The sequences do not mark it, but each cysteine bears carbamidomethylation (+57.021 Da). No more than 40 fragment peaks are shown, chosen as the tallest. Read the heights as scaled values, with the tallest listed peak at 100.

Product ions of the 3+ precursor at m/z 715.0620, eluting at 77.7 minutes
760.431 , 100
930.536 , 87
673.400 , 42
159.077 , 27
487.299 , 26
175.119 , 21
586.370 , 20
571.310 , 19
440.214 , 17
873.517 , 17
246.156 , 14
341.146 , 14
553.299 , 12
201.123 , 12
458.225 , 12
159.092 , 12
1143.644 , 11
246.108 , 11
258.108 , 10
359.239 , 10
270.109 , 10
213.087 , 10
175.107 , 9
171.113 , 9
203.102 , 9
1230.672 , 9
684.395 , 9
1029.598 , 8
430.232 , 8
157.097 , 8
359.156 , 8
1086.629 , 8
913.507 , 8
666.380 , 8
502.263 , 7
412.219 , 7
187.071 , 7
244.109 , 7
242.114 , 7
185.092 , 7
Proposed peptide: AGETVLITGASGGVGLSSVQLAR
P(correct): 99%
Modifications: none
Formula: C91H159N27O32
Precursor error: -0.1 ppm
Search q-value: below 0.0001
From protein: Oxidoreductase, zinc-binding dehydrogenase family (MXAN_4266, Q1D4I2)
Residues: 166-188
Organism: Myxococcus xanthus
Neutral mass: 2142.164 Da
Order not fixed by the main ion series: A1-E3, T8-A10
Peak labels: 760.431 (y7), 930.536 (y9), 673.400 (y6), 159.077 (internal-TG), 487.299 (y4), 175.119 (y1), 586.370 (y5), 571.310 (b6), 440.214 (b5-H2O), 873.517 (y8), 246.156 (y2), 341.146 (b4-H2O), 553.299 (b6-H2O), 201.123 (internal-TV), 458.225 (b5), 1143.644 (y12), 258.108 (b3), 359.239 (y3), 171.113 (internal-GL), 1230.672 (y13), 684.395 (b7), 1029.598 (y10), 430.232 (a5), 157.097 (internal-GV), 359.156 (b4), 1086.629 (y11), 913.507 (b10), 666.380 (b7-H2O), 187.071 (internal-GE)

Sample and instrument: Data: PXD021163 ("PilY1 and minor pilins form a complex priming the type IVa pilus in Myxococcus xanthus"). Species: Myxococcus xanthus DK 1622. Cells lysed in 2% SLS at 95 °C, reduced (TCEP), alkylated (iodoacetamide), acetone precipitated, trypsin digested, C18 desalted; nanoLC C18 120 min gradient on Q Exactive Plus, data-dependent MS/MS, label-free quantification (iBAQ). Protease: trypsin.